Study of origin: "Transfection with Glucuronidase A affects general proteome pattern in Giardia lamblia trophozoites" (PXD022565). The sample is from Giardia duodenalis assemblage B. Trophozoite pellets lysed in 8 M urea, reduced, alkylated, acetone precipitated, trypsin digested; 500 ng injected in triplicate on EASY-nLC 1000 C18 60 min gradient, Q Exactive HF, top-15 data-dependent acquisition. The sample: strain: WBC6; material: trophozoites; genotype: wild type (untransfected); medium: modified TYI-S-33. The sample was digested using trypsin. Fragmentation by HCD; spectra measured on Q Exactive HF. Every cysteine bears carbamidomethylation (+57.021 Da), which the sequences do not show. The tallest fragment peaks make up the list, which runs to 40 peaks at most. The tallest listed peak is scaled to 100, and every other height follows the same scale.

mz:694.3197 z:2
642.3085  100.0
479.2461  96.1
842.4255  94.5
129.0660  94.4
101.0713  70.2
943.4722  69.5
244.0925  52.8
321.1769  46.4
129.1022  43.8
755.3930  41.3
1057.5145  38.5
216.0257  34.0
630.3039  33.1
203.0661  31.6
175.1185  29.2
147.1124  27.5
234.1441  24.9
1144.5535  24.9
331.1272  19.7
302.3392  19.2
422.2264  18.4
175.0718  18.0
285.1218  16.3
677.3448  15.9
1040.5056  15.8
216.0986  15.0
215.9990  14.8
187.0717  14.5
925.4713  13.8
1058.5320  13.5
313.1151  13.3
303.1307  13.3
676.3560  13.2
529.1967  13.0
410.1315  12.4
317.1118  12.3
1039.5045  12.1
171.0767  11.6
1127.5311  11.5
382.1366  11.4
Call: GADSNTSLYGTSSK
ID confidence: 0.99
PTMs: none
Chemical formula: C56H90N16O25
Calculated monoisotopic mass: 1386.6263 Da
Mass error: -1.0 ppm
Share of listed intensity explained: 79%
Cleavages seen: 12 of 13
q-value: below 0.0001
Measured neutral mass: 1386.625 Da
Order not fixed by the main ion series: G1-A2
Annotated peaks: {"a2": 101.0713, "b2": 129.0660, "y1-18": 129.1022, "y1": 147.1124, "int. SS": 175.0718, "int. AD": 187.0717, "int. DS": 203.0661, "a3": 216.0986, "y2": 234.1441, "b3": 244.0925, "a4": 303.1307, "b4-18": 313.1151, "int. DSN": 317.1118, "y3": 321.1769, "b4": 331.1272, "y4": 422.2264, "y5": 479.2461, "y6": 642.3085, "y7": 755.3930, "y8": 842.4255, "y9": 943.4722, "y10-18": 1039.5045, "y10": 1057.5145, "y11-17": 1127.5311, "y11": 1144.5535}